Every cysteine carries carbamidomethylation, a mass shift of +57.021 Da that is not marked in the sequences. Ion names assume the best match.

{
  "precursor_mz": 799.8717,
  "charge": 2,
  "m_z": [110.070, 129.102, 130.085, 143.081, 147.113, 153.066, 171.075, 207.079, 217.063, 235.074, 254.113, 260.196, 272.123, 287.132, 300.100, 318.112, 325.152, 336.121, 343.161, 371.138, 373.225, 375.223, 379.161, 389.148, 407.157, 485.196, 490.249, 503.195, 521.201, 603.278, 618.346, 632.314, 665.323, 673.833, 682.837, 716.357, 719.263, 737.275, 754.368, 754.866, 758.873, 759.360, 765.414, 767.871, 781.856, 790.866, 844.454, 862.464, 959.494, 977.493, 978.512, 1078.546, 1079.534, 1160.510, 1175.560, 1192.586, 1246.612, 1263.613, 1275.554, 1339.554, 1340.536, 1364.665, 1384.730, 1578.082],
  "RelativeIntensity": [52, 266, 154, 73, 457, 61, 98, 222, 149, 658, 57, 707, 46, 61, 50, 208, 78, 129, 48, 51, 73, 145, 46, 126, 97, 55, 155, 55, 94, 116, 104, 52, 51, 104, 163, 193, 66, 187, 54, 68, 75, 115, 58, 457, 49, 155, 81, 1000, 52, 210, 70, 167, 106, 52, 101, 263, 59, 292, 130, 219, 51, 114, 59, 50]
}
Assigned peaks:
ion	m/z
y7	862.46
y2	260.20
b2	235.07
y1	147.11
precursor-CH4SO++	767.87
y11	1263.61
y1-H2O	129.10
y10	1192.59
a2	207.08
b12	1339.55
y8	977.49
b3-H2O	318.11
PFKDDL internal	716.36
b7	737.28
y9	1078.55
y12++	682.84
precursor-H2O++	790.87
y4	490.25
y1-NH3	130.09
b2-H2O	217.06
y3	375.22
b12-CH4SO	1275.55
b3	336.12
b4-H2O	389.15
PFKDD internal	603.28
y12	1364.67
y9 isotope	1079.53
y5	618.35
y12-H2O++	673.83
y10-NH3	1175.56
b2-CH4SO	171.08
b4	407.16
b5	521.20
y7-H2O	844.45
PFK internal	373.23
y8 isotope	978.51
b7-H2O	719.26
TAN internal	287.13
y6	765.41
b5-H2O	503.20
b11-CH4SO	1160.51
y11++	632.31
b12 isotope	1340.54
b4-CH4SO	343.16
a4	379.16
b3-CH4SO	272.12
Assignment: M[Oxidation]STANTDPFKDDLK
Confidence: confident, 99%
Modifications: oxidation on M1
Formula: C67H107N17O26S
Calculated monoisotopic mass: 1597.7294 Da
Mass error: -0.3 ppm
Bonds covered: 12 of 13
Source protein: Gamma-tubulin complex component 2 (TUBGCP2, Q9BSJ2)
Position in protein: 561-574
Stretches of unproven order: M1-S2

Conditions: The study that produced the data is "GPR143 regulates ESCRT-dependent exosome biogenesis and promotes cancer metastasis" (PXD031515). Organism of origin: Homo sapiens. Acquired on Q Exactive.